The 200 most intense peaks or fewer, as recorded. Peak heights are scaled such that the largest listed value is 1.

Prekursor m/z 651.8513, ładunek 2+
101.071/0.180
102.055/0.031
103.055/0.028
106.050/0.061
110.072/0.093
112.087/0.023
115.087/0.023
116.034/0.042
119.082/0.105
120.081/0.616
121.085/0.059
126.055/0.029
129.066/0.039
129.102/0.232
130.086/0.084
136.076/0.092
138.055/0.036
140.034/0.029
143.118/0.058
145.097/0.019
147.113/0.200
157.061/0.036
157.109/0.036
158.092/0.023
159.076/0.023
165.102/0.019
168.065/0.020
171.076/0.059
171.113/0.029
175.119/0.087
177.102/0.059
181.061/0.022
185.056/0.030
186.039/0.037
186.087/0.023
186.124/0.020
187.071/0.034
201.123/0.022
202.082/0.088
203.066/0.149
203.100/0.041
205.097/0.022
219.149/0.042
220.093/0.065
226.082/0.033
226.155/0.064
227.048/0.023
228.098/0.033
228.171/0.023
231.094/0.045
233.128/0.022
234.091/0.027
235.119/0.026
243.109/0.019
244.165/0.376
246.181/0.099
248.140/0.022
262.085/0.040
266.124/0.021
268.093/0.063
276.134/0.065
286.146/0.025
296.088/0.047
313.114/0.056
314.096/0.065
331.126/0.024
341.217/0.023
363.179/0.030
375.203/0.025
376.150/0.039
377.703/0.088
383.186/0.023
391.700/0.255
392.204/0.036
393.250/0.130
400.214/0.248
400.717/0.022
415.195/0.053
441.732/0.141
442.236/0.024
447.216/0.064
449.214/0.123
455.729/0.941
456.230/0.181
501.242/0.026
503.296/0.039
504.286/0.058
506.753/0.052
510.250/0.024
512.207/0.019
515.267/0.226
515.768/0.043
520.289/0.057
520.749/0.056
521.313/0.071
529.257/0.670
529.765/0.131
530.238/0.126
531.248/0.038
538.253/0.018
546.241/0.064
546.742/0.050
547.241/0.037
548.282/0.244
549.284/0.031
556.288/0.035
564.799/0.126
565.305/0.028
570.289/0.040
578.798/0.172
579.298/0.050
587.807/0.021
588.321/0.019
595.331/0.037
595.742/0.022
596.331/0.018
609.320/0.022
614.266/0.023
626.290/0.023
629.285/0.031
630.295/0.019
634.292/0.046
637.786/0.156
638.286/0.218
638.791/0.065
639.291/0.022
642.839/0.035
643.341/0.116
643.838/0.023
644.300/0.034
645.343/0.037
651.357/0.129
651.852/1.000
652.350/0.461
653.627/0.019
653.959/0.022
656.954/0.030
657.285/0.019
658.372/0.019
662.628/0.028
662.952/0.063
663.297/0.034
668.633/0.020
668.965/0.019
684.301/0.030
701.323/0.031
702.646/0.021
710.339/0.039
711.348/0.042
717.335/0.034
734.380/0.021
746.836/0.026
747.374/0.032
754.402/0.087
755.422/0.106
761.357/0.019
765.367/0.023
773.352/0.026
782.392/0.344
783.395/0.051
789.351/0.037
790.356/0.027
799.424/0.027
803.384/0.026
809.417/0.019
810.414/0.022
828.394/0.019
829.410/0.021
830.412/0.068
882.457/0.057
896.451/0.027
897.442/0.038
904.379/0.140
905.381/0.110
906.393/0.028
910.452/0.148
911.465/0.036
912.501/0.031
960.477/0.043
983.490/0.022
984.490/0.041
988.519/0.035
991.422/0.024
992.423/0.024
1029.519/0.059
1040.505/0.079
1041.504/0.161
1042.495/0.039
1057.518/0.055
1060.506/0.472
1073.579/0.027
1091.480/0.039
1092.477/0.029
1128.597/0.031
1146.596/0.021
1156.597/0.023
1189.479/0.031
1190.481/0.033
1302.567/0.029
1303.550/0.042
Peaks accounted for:
m/z 147.113: y1 +K
m/z 246.181: y2 +V
m/z 393.250: y3 +F
m/z 521.313: y4 +Q
m/z 658.372: y5 +H
m/z 755.422: y6 +P
m/z 1146.596: y9 +YEV
m/z 449.214: b3 +RYE
m/z 548.282: b4 +V
m/z 782.392: b6 +PH
m/z 391.700: b6++
m/z 910.452: b7 +Q
m/z 455.729: b7++
m/z 1057.518: b8 +F
m/z 1156.597: b9 +V
m/z 578.798: b9++
m/z 129.102: y1-H2O
m/z 130.086: y1-NH3
m/z 228.171: y2-H2O
m/z 503.296: y4-H2O
m/z 504.286: y4-NH3
m/z 564.799: y9-H2O++
m/z 765.367: b6-NH3
m/z 383.186: b6-NH3++
m/z 447.216: b7-NH3++
m/z 520.749: b8-NH3++
m/z 570.289: b9-NH3++
m/z 520.289: a4
m/z 754.402: a6
m/z 882.457: a7
m/z 1029.519: a8
m/z 1128.597: a9
m/z 642.839: p-H2O++
m/z 643.341: p-NH3++
m/z 651.852: p++
m/z 235.119: internal PH
m/z 248.140: internal QF-CO
m/z 266.124: internal HQ
m/z 276.134: internal QF
m/z 363.179: internal PHQ
m/z 375.203: internal QFV
m/z 101.071: Imm-Q
m/z 102.055: Imm-E
m/z 110.072: Imm-H
m/z 112.087: Imm-R-NH3
m/z 120.081: Imm-F
m/z 136.076: Imm-Y
m/z 121.085: Imm-F iso1
m/z 392.204: b6++ iso1
m/z 456.230: b7++ iso1
m/z 549.284: b4 iso1
m/z 565.305: y9-H2O++ iso1
m/z 579.298: b9++ iso1
m/z 643.838: p-NH3++ iso1
m/z 652.350: p++ iso1
m/z 783.395: b6 iso1
Interpretation: RYEVPHQFVK [99%]
Modifications: none; Molecular formula: C61H91N17O15; Intensity explained: 48%; Bond coverage: 8 of 9; Protein: Sucrase-isomaltase, intestinal (Sis, F8VQM5); Protein's organism: Mus musculus

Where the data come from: Sample organism: Mus musculus. Recorded for this sample: genotype: wild type; material: intestine; extract: integral membrane fraction (carbonate-extracted); time: adult. Proteins were subjected to digestion with trypsin.